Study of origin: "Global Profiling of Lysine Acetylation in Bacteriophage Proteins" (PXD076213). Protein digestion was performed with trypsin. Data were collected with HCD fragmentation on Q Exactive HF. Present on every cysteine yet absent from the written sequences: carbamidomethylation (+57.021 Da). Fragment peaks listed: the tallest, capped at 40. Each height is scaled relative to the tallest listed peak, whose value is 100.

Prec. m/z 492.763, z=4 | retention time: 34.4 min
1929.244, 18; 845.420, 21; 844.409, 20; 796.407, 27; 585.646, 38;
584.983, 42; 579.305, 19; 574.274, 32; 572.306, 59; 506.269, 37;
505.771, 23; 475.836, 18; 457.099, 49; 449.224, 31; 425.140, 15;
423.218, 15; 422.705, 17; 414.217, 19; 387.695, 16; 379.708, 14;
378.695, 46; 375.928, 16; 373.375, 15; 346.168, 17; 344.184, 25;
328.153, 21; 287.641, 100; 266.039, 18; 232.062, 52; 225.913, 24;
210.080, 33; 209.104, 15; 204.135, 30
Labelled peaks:
m/z 204.135: y2
m/z 572.306: y6
m/z 796.407: y8
m/z 449.224: y9++
m/z 505.771: y10++
m/z 209.104: b2
m/z 346.168: b3
m/z 574.274: b5
m/z 287.641: b5++
m/z 344.184: b6++
m/z 387.695: b7++
m/z 845.420: b8
m/z 423.218: b8++
m/z 328.153: b3-H2O
m/z 378.695: b7-H2O++
m/z 414.217: b8-H2O++
Best match: HAHLDLSALLTSHPAAEGK (very high)
Molecular formula: C86H138N26O27 | Monoisotopic mass: 1967.0225 Da | Bonds covered: 11 of 18 | Precursor neutral mass: 1967.023 Da | Order taken from the database: H1-A2, L4-D5, S12-H13, P14-E17, G18-K19